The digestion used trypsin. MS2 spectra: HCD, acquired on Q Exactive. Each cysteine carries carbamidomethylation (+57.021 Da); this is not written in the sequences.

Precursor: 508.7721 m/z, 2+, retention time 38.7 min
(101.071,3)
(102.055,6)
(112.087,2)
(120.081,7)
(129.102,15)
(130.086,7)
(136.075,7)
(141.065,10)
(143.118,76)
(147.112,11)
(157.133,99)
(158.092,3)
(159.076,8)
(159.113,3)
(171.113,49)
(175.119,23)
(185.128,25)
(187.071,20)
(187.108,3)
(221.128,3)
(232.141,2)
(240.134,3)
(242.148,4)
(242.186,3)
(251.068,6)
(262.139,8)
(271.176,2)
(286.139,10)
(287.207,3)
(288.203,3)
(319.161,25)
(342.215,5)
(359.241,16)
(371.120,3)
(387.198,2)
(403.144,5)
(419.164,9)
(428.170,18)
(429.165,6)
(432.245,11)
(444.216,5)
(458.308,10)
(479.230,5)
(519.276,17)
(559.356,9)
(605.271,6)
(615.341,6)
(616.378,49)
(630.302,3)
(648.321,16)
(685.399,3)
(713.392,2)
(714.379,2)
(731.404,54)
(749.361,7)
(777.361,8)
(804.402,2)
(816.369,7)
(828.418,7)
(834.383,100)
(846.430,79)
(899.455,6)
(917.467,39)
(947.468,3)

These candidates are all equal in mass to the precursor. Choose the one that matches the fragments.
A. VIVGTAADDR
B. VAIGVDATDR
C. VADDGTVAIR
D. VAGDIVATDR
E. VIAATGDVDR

C (VADDGTVAIR). b and y ions that find a matching peak: 2 for A, 4 for B, 11 for C, 4 for D and 2 for E.

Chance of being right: 0.99
Peak identities:
112.087 → R-NH3 immonium
141.065 → internal GT-H2O
143.118 → a2+
158.092 → y1-NH3+
159.076 → internal GT
171.113 → b2+
175.119 → y1+
187.071 → internal AD
271.176 → y2-NH3+
286.139 → b3+
288.203 → y2+
342.215 → y3-NH3+
359.241 → y3+
458.308 → y4+
559.356 → y5+
616.378 → y6+
713.392 → y7-H2O+
714.379 → y7-NH3+
731.404 → y7+
828.418 → y8-H2O+
846.430 → y8+
899.455 → y9-H2O+
917.467 → y9+
Another precursor seems to contribute: ALGEESLGDK, 2+, precursor 509.76. Ions: y1+ 147.112, b2+ 185.128, b3+ 242.148, y2+ 262.139, y3+ 319.161, y4+ 432.245, y5+ 519.276, y6+ 648.321, y7+ 777.361, y8+ 834.383, y9+ 947.468